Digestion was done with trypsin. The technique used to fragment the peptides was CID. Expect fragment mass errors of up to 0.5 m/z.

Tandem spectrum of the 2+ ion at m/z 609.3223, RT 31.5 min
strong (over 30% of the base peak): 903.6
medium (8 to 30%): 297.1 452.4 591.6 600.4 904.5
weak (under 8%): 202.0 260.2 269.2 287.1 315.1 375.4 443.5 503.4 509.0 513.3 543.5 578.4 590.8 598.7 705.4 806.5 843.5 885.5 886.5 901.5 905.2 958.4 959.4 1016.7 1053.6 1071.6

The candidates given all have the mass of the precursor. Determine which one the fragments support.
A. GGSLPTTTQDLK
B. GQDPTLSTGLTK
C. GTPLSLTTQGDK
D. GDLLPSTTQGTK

Choice A, GGSLPTTTQDLK.

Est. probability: 99%
Assigned peaks:
ion	m/z
y2	260.2
a4	287.1
b4-H2O	297.1
b4	315.1
y3	375.4
y8++	452.4
y4	503.4
y9++	509.0
b6	513.3
y10-H2O++	543.5
prec-H2O++	600.4
y6	705.4
y7	806.5
b9	843.5
y8-H2O	885.5
y8	903.6
y8 M+1	904.5
b10	958.4
b10 M+1	959.4
b11	1071.6